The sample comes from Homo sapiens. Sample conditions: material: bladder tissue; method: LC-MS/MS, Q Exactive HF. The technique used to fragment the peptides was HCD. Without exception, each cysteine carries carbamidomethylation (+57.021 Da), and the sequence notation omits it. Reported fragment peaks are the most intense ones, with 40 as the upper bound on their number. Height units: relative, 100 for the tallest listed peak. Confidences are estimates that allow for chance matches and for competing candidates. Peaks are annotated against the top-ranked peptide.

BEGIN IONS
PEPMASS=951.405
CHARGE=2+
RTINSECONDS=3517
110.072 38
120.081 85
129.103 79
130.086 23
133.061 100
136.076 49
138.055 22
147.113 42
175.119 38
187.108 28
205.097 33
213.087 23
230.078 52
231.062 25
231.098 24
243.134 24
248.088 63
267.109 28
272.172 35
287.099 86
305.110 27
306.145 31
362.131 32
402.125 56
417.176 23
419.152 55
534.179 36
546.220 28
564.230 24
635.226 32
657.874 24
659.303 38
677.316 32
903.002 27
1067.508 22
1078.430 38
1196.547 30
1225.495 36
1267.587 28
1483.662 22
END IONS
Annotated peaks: y1 = 133.06, y2 = 248.09, y3 = 305.11, y4 = 362.13, y5 = 419.15, y6 = 534.18, y7 = 635.23, y11 = 1078.43, y12 = 1225.50, b2 = 205.10, b3 = 306.15, b5 = 564.23, b6 = 677.32, b9 = 1067.51, b10 = 1196.55, b11 = 1267.59, b13 = 1483.66, y2-18 = 230.08, y2-17 = 231.06, y3-18 = 287.10, y5-17 = 402.13, b4-18 = 417.18, b5-18 = 546.22, b6-18 = 659.30, int. TE-18 = 213.09, int. TE = 231.10, int. EL = 243.13, imm. F = 120.08
Match: FGTEELFKDEATDGGGDN 0.99
Molecular formula: C80H116N20O34; Theoretical neutral mass: 1900.7963 Da; Explained intensity: 72%